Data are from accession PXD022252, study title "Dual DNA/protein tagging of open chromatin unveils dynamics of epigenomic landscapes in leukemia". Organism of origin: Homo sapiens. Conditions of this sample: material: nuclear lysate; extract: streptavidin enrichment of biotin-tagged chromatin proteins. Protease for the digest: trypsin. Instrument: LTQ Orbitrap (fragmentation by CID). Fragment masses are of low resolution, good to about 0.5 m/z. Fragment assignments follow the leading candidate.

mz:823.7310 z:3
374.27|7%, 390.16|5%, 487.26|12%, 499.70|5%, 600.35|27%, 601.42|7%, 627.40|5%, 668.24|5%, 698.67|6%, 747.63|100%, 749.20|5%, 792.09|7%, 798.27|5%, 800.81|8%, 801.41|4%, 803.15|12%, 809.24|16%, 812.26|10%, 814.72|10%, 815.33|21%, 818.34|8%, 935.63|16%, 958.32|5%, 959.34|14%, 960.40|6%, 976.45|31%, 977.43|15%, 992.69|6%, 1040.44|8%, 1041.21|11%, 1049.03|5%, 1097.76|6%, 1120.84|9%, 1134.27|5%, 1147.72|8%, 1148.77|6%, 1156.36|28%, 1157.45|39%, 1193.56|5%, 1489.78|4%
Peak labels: b_2 = 374.27 | y_3 = 390.16 | b_3 = 487.26 | b_4 = 600.35 | b_4 iso1 = 601.42 | y_12++ = 668.24 | b_13++ or y_14++ = 747.63 | y_18++ = 935.63 | y_9-H2O = 958.32 | y_9-NH3 = 959.34 | y_9-NH3 iso1 = 960.40 | y_9 or b_8 = 976.45 | b_19++ = 1040.44 | b_20++ = 1097.76
Sequences that fit: {"(+229.16)-GSLIPEGATGFPDQGNTGENTR plus a sodium ion in place of a proton (+21.982 Da), site not determined": "40%"}
Observed mass: 2468.171 Da